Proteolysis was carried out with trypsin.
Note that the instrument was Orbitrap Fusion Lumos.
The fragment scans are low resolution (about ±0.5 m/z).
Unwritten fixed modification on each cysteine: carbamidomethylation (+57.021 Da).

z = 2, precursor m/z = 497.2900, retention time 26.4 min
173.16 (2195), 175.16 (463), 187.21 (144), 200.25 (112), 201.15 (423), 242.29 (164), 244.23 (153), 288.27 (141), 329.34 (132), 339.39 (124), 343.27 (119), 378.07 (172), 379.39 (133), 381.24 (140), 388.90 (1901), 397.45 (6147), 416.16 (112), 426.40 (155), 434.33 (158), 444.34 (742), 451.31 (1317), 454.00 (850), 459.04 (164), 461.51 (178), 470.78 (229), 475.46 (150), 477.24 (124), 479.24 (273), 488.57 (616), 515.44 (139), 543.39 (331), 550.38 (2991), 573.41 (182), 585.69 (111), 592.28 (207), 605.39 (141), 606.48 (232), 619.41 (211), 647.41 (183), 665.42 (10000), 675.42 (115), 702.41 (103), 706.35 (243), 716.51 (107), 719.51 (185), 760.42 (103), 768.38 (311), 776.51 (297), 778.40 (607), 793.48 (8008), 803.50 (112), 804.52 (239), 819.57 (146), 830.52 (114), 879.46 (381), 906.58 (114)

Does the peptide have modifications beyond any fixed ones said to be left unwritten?
The answer is no.

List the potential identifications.
SLKDVYLR 99%

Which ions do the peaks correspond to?
173.16  a2+
175.16  y1+
201.15  b2+
397.45  y6++
444.34  b4+
451.31  y3+
454.00  y7++
488.57  precursor-H2O++
543.39  b5+
550.38  y4+
665.42  y5+
706.35  b6+
776.51  y6-NH3+
793.48  y6+